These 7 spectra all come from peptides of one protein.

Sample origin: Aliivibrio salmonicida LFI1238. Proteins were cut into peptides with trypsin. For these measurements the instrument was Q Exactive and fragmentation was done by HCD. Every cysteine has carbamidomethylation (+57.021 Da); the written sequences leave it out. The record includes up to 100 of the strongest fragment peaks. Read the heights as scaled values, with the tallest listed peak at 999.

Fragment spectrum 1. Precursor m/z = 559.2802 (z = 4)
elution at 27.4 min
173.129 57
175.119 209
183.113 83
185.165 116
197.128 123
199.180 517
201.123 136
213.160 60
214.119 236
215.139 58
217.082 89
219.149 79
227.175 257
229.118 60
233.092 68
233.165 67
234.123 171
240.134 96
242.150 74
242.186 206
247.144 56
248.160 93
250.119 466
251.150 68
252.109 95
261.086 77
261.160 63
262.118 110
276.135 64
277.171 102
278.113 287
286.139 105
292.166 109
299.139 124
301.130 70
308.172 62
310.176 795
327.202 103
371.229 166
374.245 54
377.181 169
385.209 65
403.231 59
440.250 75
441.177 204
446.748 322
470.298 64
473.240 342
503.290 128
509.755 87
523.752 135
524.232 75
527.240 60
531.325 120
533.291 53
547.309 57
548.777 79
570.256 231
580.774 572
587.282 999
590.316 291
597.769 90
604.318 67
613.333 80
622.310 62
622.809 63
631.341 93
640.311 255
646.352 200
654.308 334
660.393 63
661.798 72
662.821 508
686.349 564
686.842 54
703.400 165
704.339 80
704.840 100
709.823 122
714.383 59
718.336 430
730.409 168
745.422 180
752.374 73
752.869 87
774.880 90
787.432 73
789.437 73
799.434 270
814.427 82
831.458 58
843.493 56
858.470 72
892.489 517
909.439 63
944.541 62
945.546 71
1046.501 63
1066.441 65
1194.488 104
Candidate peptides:
* LKEVM(+15.99)EYHNFQLVNYYK (secure)
Explained peaks: 587.282: y4, 310.176: y2, 580.774: b9 2+, 686.349: y5, 718.336: b11 2+, 473.240: y3, 654.308: b10 2+, 799.434: y6, 570.256: y4-NH3, 242.186: b2, 441.177: NYY internal, 377.181: VNY internal, 371.229: b3, 523.752: b8 2+, 709.823: b11-NH3 2+, 292.166: y2-H2O, 327.202: LVN internal, 774.880: b12 2+, 470.298: b4, 1046.501: b8, 909.439: b7, 527.240: HNFQ internal

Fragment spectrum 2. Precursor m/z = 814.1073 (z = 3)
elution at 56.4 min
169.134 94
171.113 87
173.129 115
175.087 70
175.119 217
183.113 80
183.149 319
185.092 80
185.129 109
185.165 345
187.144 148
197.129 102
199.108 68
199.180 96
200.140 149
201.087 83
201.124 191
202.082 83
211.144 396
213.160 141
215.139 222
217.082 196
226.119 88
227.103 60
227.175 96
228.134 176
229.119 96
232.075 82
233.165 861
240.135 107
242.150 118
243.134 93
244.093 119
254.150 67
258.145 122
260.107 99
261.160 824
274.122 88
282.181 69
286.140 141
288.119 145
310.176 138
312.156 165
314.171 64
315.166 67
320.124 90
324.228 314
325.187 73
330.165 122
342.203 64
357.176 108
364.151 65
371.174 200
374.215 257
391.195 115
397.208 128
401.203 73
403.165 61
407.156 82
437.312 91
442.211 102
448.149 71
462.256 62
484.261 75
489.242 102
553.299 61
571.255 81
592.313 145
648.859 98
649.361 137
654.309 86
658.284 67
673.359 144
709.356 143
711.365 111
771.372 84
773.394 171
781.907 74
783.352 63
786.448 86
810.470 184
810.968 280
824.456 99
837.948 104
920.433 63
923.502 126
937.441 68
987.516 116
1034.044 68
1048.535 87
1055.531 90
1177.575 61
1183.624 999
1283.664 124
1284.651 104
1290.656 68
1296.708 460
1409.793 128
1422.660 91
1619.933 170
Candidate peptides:
* LFISEACPLILPYHIALDQAR (secure)
Explained peaks: 1183.624: y10, 233.165: a2, 261.160: b2, 1296.708: y11, 324.228: PLI internal, 810.968: y14 2+ iso1, 374.215: y3, 175.119: y1, 371.174: CPL internal, 810.470: y14 2+, 1619.933: y14, 312.156: ISE-H2O internal, 288.119: SEA internal, 592.313: y10 2+, 673.359: y6, 649.361: y11 2+ iso1, 1409.793: y12, 923.502: y8, 330.165: ISE internal, 357.176: LDQ internal, 442.211: ACPL internal, 489.242: y4, 648.859: y11 2+, 437.312: PLIL internal, 786.448: y7, 484.261: CPLI internal, 401.203: ISEA internal, 448.149: SEAC internal, 1034.044: b18 2+, 462.256: y8 2+

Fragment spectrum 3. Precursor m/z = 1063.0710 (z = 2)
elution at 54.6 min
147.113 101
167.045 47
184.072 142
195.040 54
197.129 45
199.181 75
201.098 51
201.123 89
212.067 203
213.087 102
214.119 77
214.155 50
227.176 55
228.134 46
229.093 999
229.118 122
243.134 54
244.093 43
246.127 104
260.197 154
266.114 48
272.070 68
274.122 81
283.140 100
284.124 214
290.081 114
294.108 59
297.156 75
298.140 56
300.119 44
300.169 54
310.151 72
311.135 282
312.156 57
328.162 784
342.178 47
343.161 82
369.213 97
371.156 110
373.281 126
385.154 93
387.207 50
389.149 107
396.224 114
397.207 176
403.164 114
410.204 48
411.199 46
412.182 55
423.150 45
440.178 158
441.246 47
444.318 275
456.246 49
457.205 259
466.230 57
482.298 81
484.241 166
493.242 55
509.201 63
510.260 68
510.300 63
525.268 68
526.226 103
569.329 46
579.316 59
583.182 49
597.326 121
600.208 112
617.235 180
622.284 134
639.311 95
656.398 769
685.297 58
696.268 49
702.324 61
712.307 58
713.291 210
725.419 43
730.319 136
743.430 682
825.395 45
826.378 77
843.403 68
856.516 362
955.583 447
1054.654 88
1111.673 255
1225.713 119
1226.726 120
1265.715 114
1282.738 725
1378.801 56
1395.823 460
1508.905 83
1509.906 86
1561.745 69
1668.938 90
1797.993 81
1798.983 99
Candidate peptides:
* NNVECIIGNGVVLSPDALLK (secure)
Explained peaks: 229.093: b2, 328.162: b3, 656.398: y6, 1282.738: y13, 743.430: y7, 1395.823: y14, 955.583: y9, 856.516: y8, 311.135: b3-NH3, 444.318: y4, 457.205: b4, 1111.673: y11, 284.124: PDA internal, 713.291: b6-NH3, 212.067: b2-NH3, 617.235: b5, 397.207: PDAL internal, 440.178: b4-NH3, 260.197: y2, 730.319: b6, 373.281: y3, 229.118: VE internal, 1226.726: y12 iso1, 1225.713: y12, 290.081: EC internal, 403.164: ECI internal, 1265.715: y13-NH3, 600.208: b5-NH3, 371.156: SPDA internal, 389.149: VEC internal, 246.127: CI-CO internal, 213.087: PD internal, 147.113: y1, 1798.983: y17 iso1, 385.154: ECI-H2O internal, 1668.938: y16, 201.123: LS internal, 1054.654: y10, 1509.906: y15 iso1, 1508.905: y15, 343.161: NVE internal, 1797.993: y17, 274.122: CI internal, 826.378: b7-NH3, 214.119: NV internal, 199.181: II-CO internal, 310.151: b3-H2O, 843.403: b7, 272.070: EC-H2O internal, 702.324: a6, 712.307: b6-H2O, 1378.801: y14-NH3, 227.176: II internal, 300.169: a3, 201.098: a2, 387.207: CII internal, 342.178: IGNG internal, 825.395: b7-H2O, 300.119: SPD internal, 725.419: y7-H2O

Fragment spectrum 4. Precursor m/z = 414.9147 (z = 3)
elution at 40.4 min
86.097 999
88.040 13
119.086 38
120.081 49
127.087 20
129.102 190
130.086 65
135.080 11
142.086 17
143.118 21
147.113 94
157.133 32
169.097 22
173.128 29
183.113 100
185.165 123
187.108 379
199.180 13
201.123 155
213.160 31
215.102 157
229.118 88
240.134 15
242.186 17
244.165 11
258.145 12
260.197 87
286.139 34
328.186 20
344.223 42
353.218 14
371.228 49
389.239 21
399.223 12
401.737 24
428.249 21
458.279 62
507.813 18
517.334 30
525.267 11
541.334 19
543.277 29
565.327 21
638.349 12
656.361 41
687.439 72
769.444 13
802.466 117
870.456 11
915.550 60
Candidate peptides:
* LDVLDGLKELK (secure)
Explained peaks: 86.097: immonium L/I, 187.108: DV-CO internal, 129.102: y1-H2O, 215.102: DV internal, 201.123: a2, 185.165: VL-CO internal, 802.466: y7, 147.113: y1, 229.118: b2, 260.197: y2, 687.439: y6, 130.086: y1-NH3, 458.279: y8 2+, 915.550: y8, 371.228: y3-H2O, 344.223: y6 2+, 286.139: LDG internal, 213.160: VL internal, 517.334: y4, 401.737: y7 2+, 389.239: y3, 428.249: GLKE internal, 565.327: y10 2+, 328.186: b3, 507.813: y9 2+, 242.186: y2-H2O, 240.134: KE-H2O internal, 88.040: immonium D, 258.145: KE internal, 399.223: LDGL internal

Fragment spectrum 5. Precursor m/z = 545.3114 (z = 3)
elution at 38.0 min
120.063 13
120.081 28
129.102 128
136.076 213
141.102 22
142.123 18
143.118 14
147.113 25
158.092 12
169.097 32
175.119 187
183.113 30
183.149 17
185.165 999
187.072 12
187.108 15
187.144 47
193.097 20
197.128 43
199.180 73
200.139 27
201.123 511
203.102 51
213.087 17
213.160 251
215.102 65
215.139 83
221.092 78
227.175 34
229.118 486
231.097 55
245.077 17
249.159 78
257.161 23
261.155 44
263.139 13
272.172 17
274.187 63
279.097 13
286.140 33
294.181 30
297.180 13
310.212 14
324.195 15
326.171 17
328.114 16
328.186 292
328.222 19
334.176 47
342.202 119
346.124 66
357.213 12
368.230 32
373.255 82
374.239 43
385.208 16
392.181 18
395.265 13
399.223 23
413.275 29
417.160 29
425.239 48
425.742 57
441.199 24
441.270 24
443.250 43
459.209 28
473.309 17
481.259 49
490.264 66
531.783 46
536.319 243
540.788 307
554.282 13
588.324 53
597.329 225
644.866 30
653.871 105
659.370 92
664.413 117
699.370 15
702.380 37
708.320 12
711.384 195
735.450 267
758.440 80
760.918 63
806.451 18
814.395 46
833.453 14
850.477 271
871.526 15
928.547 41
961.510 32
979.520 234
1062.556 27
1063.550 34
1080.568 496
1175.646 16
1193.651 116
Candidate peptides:
* IVDLLTEDAKYVVR (secure)
Explained peaks: 185.165: a2, 201.123: DL-CO internal, 1080.568: y9, 229.118: DL internal, 540.788: y9 2+, 328.186: b3, 850.477: y7, 735.450: y6, 213.160: b2, 536.319: y4, 979.520: y8, 597.329: y10 2+, 136.076: immonium Y, 711.384: y12 2+, 175.119: y1, 342.202: DLL internal, 664.413: y5, 1193.651: y10, 653.871: y11 2+, 215.139: LT internal, 373.255: y3, 199.180: LL-CO internal, 346.124: TED internal, 490.264: y8 2+, 215.102: VD internal, 760.918: y13 2+, 274.187: y2, 425.742: y7 2+, 231.097: TE internal, 588.324: y10-H2O 2+, 203.102: TE-CO internal, 481.259: y8-H2O 2+, 187.144: LT-CO internal, 531.783: y9-H2O 2+, 197.128: LT-H2O internal, 443.250: DLLT internal, 702.380: y12-H2O 2+, 227.175: LL internal, 1063.550: y9-NH3, 368.230: y6 2+, 961.510: y8-H2O, 644.866: y11-H2O 2+, 413.275: a4, 417.160: TEDA internal, 459.209: LTED internal, 1062.556: y9-H2O, 200.139: AK internal, 441.270: b4, 257.161: y2-NH3, 328.222: LLT internal, 245.077: ED internal, 213.087: TE-H2O internal, 328.114: TED-H2O internal, 1175.646: y10-H2O, 324.195: y5-NH3 2+, 187.108: VD-CO internal, 310.212: LLT-H2O internal, 833.453: y7-NH3, 263.139: YV internal, 187.072: DA internal, 158.092: y1-NH3

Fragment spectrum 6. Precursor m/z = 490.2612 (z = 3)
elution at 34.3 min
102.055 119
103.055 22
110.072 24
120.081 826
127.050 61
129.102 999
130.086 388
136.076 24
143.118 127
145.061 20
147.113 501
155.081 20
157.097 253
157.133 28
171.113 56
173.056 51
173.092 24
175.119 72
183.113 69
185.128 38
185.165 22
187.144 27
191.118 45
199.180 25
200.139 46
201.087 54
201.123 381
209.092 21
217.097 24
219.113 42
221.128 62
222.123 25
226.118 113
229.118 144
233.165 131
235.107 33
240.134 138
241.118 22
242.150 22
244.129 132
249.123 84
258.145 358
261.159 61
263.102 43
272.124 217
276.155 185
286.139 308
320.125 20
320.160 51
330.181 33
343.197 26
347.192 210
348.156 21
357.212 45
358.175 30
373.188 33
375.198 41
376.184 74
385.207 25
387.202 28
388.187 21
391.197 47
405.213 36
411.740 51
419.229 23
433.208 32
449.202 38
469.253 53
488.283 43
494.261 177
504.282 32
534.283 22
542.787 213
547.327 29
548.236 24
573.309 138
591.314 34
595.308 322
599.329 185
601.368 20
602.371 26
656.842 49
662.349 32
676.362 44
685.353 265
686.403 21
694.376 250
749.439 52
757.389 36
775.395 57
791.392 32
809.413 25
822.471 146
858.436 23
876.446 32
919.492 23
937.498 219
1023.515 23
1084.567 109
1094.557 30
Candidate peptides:
* VGDLFDKVTFAEK (secure)
Explained peaks: 129.102: a2, 120.081: immonium F, 147.113: y1, 130.086: y1-NH3, 201.123: VT internal, 258.145: y2-H2O, 595.308: y5, 286.139: GDL internal, 685.353: y12 2+, 157.097: b2, 694.376: y6, 937.498: y8, 272.124: b3, 542.787: y9 2+, 347.192: y3, 599.329: y10 2+, 276.155: y2, 494.261: y4, 822.471: y7, 229.118: DL internal, 244.129: a3, 233.165: LF-CO internal, 102.055: immonium E, 1084.567: y9, 249.123: TF internal, 376.184: DLF internal, 183.113: VT-H2O internal, 221.128: TF-CO internal, 261.159: LF internal, 775.395: b7, 201.087: AE internal, 469.253: y8 2+, 411.740: y7 2+, 320.160: TFA internal, 173.056: GD internal, 656.842: y11 2+, 391.197: FDK internal, 357.212: a4, 191.118: FA-CO internal, 676.362: y6-H2O, 263.102: FD internal, 219.113: FA internal, 449.202: TFAE internal, 757.389: b7-H2O, 235.107: FD-CO internal, 504.282: LFDK internal, 433.208: GDLF internal, 343.197: DKV internal, 385.207: b4, 173.092: AE-CO internal, 919.492: y8-H2O, 419.229: VTFA internal, 348.156: FAE internal, 145.061: GD-CO internal

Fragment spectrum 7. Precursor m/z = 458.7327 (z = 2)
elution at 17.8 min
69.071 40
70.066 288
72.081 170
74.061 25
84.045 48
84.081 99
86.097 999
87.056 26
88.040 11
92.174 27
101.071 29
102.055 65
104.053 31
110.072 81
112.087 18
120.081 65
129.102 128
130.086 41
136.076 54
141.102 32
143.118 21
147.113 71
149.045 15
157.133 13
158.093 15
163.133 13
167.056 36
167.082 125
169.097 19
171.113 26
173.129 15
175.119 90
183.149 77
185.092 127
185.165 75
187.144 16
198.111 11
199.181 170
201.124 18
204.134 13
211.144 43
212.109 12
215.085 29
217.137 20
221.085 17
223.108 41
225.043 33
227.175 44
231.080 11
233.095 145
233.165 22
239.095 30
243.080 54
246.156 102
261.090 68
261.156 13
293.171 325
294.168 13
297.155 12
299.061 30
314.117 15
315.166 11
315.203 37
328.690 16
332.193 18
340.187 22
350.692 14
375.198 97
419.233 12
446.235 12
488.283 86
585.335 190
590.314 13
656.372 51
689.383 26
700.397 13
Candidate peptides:
* EMAPLEAR (secure)
Explained peaks: 86.097: immonium L/I, 293.171: y5 2+, 70.066: immonium P, 585.335: y5, 233.095: a2, 246.156: y2, 375.198: y3, 175.119: y1, 488.283: y4, 183.149: PL-CO internal, 261.090: b2, 102.055: a1, 243.080: b2-H2O, 656.372: y6, 84.045: immonium E-H2O, 211.144: PL internal, 141.102: AP-CO internal, 104.053: immonium M, 340.187: PLE internal, 169.097: AP internal, 112.087: immonium R-NH3, 328.690: y6 2+, 158.093: y1-NH3, 314.117: b3-H2O

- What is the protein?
  Adenylosuccinate synthetase (purA, B6EMQ2).

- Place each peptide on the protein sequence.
  IVDLLTEDAKYVVR (20-33), NNVECIIGNGVVLSPDALLK (63-82), EMAPLEAR (83-90), LFISEACPLILPYHIALDQAR (98-118), VGDLFDKVTFAEK (149-161), LKEVMEYHNFQLVNYYK (162-178), LDVLDGLKELK (339-349).

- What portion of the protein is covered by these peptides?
  24%, that is 104 of 438 residues.